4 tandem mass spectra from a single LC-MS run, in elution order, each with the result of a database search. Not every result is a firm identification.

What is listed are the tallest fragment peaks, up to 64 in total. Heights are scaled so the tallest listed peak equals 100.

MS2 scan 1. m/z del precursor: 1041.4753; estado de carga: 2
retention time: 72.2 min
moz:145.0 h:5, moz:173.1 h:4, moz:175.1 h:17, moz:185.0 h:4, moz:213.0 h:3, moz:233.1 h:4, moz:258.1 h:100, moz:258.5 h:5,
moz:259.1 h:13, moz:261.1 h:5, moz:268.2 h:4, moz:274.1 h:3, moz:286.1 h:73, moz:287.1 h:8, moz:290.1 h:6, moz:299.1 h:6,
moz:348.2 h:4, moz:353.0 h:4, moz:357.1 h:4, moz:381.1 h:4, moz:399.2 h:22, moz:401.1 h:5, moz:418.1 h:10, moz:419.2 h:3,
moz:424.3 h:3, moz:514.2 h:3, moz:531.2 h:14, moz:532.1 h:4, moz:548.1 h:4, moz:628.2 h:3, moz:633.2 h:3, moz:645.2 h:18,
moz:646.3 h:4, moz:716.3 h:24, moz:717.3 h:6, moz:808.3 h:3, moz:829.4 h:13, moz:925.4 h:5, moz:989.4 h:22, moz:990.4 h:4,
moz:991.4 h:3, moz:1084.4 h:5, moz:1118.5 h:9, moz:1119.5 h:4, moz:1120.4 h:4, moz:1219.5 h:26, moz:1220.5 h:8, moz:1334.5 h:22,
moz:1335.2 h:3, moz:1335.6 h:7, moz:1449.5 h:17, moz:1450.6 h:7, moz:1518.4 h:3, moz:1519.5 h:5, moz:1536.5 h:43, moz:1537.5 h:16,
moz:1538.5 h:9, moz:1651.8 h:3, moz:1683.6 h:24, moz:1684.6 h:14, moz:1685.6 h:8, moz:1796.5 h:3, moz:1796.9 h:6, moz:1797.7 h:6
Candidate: [Carbamidomethyl]-DLLFSDDTEC[Carbamidomethyl]LANLQDR - low; D[Carbamidomethyl]LLFSDDTEC[Carbamidomethyl]LANLQDR - very low
The doubt is over which residue is modified.
Identified fragments (top candidate):
moz:145.0 h:5 label:a1+, moz:173.1 h:4 label:b1+, moz:175.1 h:17 label:y1+, moz:185.0 h:4 label:?, moz:213.0 h:3 label:?, moz:233.1 h:4 label:?, moz:258.1 h:100 label:a2+, moz:258.5 h:5 label:?,
moz:259.1 h:13 label:?, moz:261.1 h:5 label:?, moz:268.2 h:4 label:b2-H2O+, moz:274.1 h:3 label:?, moz:286.1 h:73 label:b2+, moz:287.1 h:8 label:?, moz:290.1 h:6 label:y2+, moz:299.1 h:6 label:?,
moz:348.2 h:4 label:?, moz:353.0 h:4 label:?, moz:357.1 h:4 label:?, moz:381.1 h:4 label:b3-H2O+, moz:399.2 h:22 label:b3+, moz:401.1 h:5 label:y3-NH3+, moz:418.1 h:10 label:y3+, moz:419.2 h:3 label:y3+ M+1,
moz:424.3 h:3 label:?, moz:514.2 h:3 label:y4-NH3+, moz:531.2 h:14 label:y4+, moz:532.1 h:4 label:y4+ M+1, moz:548.1 h:4 label:?, moz:628.2 h:3 label:y5-NH3+, moz:633.2 h:3 label:b5+, moz:645.2 h:18 label:y5+,
moz:646.3 h:4 label:y5+ M+1, moz:716.3 h:24 label:y6+, moz:717.3 h:6 label:y6+ M+1, moz:808.3 h:3 label:?, moz:829.4 h:13 label:y7+, moz:925.4 h:5 label:?, moz:989.4 h:22 label:y8+, moz:990.4 h:4 label:y8+ M+1,
moz:991.4 h:3 label:?, moz:1084.4 h:5 label:?, moz:1118.5 h:9 label:y9+, moz:1119.5 h:4 label:y9+ M+1, moz:1120.4 h:4 label:?, moz:1219.5 h:26 label:y10+, moz:1220.5 h:8 label:y10+ M+1, moz:1334.5 h:22 label:y11+,
moz:1335.2 h:3 label:?, moz:1335.6 h:7 label:?, moz:1449.5 h:17 label:y12+, moz:1450.6 h:7 label:y12+ M+1, moz:1518.4 h:3 label:?, moz:1519.5 h:5 label:y13-NH3+, moz:1536.5 h:43 label:y13+, moz:1537.5 h:16 label:y13+ M+1,
moz:1538.5 h:9 label:?, moz:1651.8 h:3 label:?, moz:1683.6 h:24 label:y14+, moz:1684.6 h:14 label:y14+ M+1, moz:1685.6 h:8 label:?, moz:1796.5 h:3 label:?, moz:1796.9 h:6 label:y15+, moz:1797.7 h:6 label:y15+ M+1

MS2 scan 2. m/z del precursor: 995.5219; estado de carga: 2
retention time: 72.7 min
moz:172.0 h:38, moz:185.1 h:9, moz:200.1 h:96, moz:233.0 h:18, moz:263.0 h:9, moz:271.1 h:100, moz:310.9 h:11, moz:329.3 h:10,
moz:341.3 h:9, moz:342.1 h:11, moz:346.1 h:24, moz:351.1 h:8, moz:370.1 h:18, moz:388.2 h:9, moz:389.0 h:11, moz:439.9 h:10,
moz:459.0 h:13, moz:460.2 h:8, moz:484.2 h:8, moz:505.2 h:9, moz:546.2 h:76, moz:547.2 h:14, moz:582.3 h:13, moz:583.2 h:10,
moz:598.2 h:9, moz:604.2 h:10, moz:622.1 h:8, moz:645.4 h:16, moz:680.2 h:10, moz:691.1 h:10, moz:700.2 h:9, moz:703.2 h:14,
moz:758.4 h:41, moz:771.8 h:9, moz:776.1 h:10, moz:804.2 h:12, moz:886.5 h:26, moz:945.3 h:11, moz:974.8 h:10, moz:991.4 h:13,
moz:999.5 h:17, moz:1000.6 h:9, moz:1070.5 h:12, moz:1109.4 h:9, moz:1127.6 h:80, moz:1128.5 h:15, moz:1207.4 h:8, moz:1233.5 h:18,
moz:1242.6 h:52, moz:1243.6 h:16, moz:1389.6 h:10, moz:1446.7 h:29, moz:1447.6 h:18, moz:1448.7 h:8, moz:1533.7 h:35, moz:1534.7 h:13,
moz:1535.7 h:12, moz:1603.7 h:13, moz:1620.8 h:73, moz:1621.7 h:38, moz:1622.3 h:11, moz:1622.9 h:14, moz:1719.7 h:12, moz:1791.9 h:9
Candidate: [Carbamidomethyl]-AAAVSSGFDGAIQLVSLNGR - moderate
Identified fragments:
moz:172.0 h:38 label:a2+, moz:185.1 h:9 label:?, moz:200.1 h:96 label:b2+, moz:233.0 h:18 label:?, moz:263.0 h:9 label:?, moz:271.1 h:100 label:b3+, moz:310.9 h:11 label:?, moz:329.3 h:10 label:?,
moz:341.3 h:9 label:?, moz:342.1 h:11 label:a4+, moz:346.1 h:24 label:y3+, moz:351.1 h:8 label:?, moz:370.1 h:18 label:b4+, moz:388.2 h:9 label:?, moz:389.0 h:11 label:?, moz:439.9 h:10 label:?,
moz:459.0 h:13 label:?, moz:460.2 h:8 label:?, moz:484.2 h:8 label:?, moz:505.2 h:9 label:?, moz:546.2 h:76 label:y5+, moz:547.2 h:14 label:y5+ M+1, moz:582.3 h:13 label:?, moz:583.2 h:10 label:?,
moz:598.2 h:9 label:?, moz:604.2 h:10 label:?, moz:622.1 h:8 label:?, moz:645.4 h:16 label:y6+, moz:680.2 h:10 label:?, moz:691.1 h:10 label:?, moz:700.2 h:9 label:?, moz:703.2 h:14 label:?,
moz:758.4 h:41 label:y7+, moz:771.8 h:9 label:?, moz:776.1 h:10 label:?, moz:804.2 h:12 label:?, moz:886.5 h:26 label:y8+, moz:945.3 h:11 label:?, moz:974.8 h:10 label:?, moz:991.4 h:13 label:b11+,
moz:999.5 h:17 label:y9+, moz:1000.6 h:9 label:y9+ M+1, moz:1070.5 h:12 label:y10+, moz:1109.4 h:9 label:?, moz:1127.6 h:80 label:y11+, moz:1128.5 h:15 label:y11+ M+1, moz:1207.4 h:8 label:?, moz:1233.5 h:18 label:?,
moz:1242.6 h:52 label:y12+, moz:1243.6 h:16 label:y12+ M+1, moz:1389.6 h:10 label:y13+, moz:1446.7 h:29 label:y14+, moz:1447.6 h:18 label:y14+ M+1, moz:1448.7 h:8 label:?, moz:1533.7 h:35 label:y15+, moz:1534.7 h:13 label:y15+ M+1,
moz:1535.7 h:12 label:?, moz:1603.7 h:13 label:y16-NH3+, moz:1620.8 h:73 label:y16+, moz:1621.7 h:38 label:y16+ M+1, moz:1622.3 h:11 label:?, moz:1622.9 h:14 label:?, moz:1719.7 h:12 label:y17+, moz:1791.9 h:9 label:?

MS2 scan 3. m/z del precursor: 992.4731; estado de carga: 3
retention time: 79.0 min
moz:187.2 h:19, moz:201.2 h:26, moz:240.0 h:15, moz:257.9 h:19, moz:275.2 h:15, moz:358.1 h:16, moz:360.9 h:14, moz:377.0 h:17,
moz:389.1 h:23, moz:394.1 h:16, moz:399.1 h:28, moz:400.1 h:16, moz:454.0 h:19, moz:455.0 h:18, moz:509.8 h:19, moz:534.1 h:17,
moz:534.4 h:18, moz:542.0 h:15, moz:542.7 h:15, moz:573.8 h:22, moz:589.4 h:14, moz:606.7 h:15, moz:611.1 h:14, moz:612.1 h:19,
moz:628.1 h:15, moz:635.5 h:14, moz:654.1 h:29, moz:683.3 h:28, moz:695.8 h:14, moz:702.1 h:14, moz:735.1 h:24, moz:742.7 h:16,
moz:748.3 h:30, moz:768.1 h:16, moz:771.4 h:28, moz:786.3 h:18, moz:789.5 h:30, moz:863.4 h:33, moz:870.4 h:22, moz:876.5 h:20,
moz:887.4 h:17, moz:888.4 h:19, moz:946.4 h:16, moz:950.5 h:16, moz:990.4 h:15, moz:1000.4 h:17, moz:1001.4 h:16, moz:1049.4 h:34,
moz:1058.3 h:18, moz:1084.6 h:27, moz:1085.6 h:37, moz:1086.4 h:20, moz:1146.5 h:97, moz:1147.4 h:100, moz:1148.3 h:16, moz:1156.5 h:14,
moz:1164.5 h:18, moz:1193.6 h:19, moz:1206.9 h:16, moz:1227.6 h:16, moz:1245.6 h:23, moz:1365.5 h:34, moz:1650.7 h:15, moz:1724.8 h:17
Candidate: AEGNGNM[Carbamidomethyl]HITLC[Carbamidomethyl]DFIVPWDTLSATQK - very low; AEGNGNMH[Carbamidomethyl]ITLC[Carbamidomethyl]DFIVPWDTLSATQK - very low
The doubt is over which residue is modified.
Identified fragments (top candidate):
moz:187.2 h:19 label:?, moz:201.2 h:26 label:b2+, moz:240.0 h:15 label:b3-H2O+, moz:257.9 h:19 label:b3+, moz:275.2 h:15 label:y2+, moz:358.1 h:16 label:y3-H2O+, moz:360.9 h:14 label:?, moz:377.0 h:17 label:?,
moz:389.1 h:23 label:?, moz:394.1 h:16 label:?, moz:399.1 h:28 label:?, moz:400.1 h:16 label:?, moz:454.0 h:19 label:?, moz:455.0 h:18 label:?, moz:509.8 h:19 label:?, moz:534.1 h:17 label:y5+,
moz:534.4 h:18 label:?, moz:542.0 h:15 label:b10++, moz:542.7 h:15 label:?, moz:573.8 h:22 label:y10++, moz:589.4 h:14 label:?, moz:606.7 h:15 label:?, moz:611.1 h:14 label:?, moz:612.1 h:19 label:?,
moz:628.1 h:15 label:?, moz:635.5 h:14 label:?, moz:654.1 h:29 label:?, moz:683.3 h:28 label:?, moz:695.8 h:14 label:?, moz:702.1 h:14 label:?, moz:735.1 h:24 label:?, moz:742.7 h:16 label:?,
moz:748.3 h:30 label:y7+, moz:768.1 h:16 label:?, moz:771.4 h:28 label:?, moz:786.3 h:18 label:?, moz:789.5 h:30 label:?, moz:863.4 h:33 label:y8+, moz:870.4 h:22 label:?, moz:876.5 h:20 label:?,
moz:887.4 h:17 label:?, moz:888.4 h:19 label:?, moz:946.4 h:16 label:?, moz:950.5 h:16 label:?, moz:990.4 h:15 label:?, moz:1000.4 h:17 label:?, moz:1001.4 h:16 label:?, moz:1049.4 h:34 label:y9+,
moz:1058.3 h:18 label:?, moz:1084.6 h:27 label:?, moz:1085.6 h:37 label:?, moz:1086.4 h:20 label:?, moz:1146.5 h:97 label:y10+, moz:1147.4 h:100 label:?, moz:1148.3 h:16 label:?, moz:1156.5 h:14 label:b20-NH3++ or b20-H2O++,
moz:1164.5 h:18 label:?, moz:1193.6 h:19 label:?, moz:1206.9 h:16 label:?, moz:1227.6 h:16 label:y11-H2O+, moz:1245.6 h:23 label:y11+, moz:1365.5 h:34 label:?, moz:1650.7 h:15 label:?, moz:1724.8 h:17 label:?

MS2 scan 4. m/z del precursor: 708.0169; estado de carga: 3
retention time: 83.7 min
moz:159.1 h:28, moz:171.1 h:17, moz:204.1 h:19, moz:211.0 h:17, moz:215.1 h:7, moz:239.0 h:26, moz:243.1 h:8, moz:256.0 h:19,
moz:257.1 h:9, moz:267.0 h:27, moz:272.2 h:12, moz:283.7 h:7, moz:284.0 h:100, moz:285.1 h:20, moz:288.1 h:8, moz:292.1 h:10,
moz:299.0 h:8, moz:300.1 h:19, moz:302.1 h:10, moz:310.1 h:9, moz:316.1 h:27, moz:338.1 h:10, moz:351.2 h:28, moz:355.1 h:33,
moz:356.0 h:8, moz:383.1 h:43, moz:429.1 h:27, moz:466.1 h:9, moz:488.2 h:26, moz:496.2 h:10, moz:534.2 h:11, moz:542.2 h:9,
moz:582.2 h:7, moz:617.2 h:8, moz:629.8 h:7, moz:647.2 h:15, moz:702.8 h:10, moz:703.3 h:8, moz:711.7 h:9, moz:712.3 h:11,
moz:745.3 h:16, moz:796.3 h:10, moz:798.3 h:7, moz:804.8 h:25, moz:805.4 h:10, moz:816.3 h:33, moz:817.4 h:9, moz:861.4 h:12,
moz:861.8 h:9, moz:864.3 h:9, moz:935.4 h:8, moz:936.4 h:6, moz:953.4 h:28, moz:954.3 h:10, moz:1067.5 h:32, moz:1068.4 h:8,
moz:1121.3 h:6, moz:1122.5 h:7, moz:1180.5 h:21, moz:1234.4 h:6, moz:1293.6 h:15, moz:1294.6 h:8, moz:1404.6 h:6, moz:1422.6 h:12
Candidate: ED[Carbamidomethyl]VIWELLNHAQEHFGK - very low; E[Carbamidomethyl]DVIWELLNHAQEHFGK - very low; [Carbamidomethyl]-EDVIWELLNHAQEHFGK - very low
The doubt is over which residue is modified.
Identified fragments (top candidate):
moz:159.1 h:28 label:immonium W, moz:171.1 h:17 label:?, moz:204.1 h:19 label:y2+, moz:211.0 h:17 label:?, moz:215.1 h:7 label:?, moz:239.0 h:26 label:?, moz:243.1 h:8 label:?, moz:256.0 h:19 label:?,
moz:257.1 h:9 label:?, moz:267.0 h:27 label:?, moz:272.2 h:12 label:?, moz:283.7 h:7 label:?, moz:284.0 h:100 label:b2-H2O+, moz:285.1 h:20 label:?, moz:288.1 h:8 label:?, moz:292.1 h:10 label:?,
moz:299.0 h:8 label:?, moz:300.1 h:19 label:?, moz:302.1 h:10 label:b2+, moz:310.1 h:9 label:?, moz:316.1 h:27 label:?, moz:338.1 h:10 label:?, moz:351.2 h:28 label:y3+, moz:355.1 h:33 label:?,
moz:356.0 h:8 label:?, moz:383.1 h:43 label:b3-H2O+, moz:429.1 h:27 label:?, moz:466.1 h:9 label:?, moz:488.2 h:26 label:y4+, moz:496.2 h:10 label:b4-H2O+, moz:534.2 h:11 label:y9++, moz:542.2 h:9 label:?,
moz:582.2 h:7 label:?, moz:617.2 h:8 label:y5+, moz:629.8 h:7 label:?, moz:647.2 h:15 label:y11++, moz:702.8 h:10 label:?, moz:703.3 h:8 label:?, moz:711.7 h:9 label:?, moz:712.3 h:11 label:y12++,
moz:745.3 h:16 label:y6+, moz:796.3 h:10 label:?, moz:798.3 h:7 label:y7-H2O+, moz:804.8 h:25 label:y13++, moz:805.4 h:10 label:?, moz:816.3 h:33 label:y7+, moz:817.4 h:9 label:y7+ M+1, moz:861.4 h:12 label:y14++,
moz:861.8 h:9 label:?, moz:864.3 h:9 label:?, moz:935.4 h:8 label:y8-H2O+, moz:936.4 h:6 label:?, moz:953.4 h:28 label:y8+, moz:954.3 h:10 label:y8+ M+1, moz:1067.5 h:32 label:y9+, moz:1068.4 h:8 label:y9+ M+1,
moz:1121.3 h:6 label:?, moz:1122.5 h:7 label:?, moz:1180.5 h:21 label:y10+, moz:1234.4 h:6 label:?, moz:1293.6 h:15 label:y11+, moz:1294.6 h:8 label:y11+ M+1, moz:1404.6 h:6 label:y12-H2O+, moz:1422.6 h:12 label:y12+

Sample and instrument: The peptides come from proteins digested with trypsin. Peptide fragmentation: HCD. Fragment tolerance: 0.5 m/z.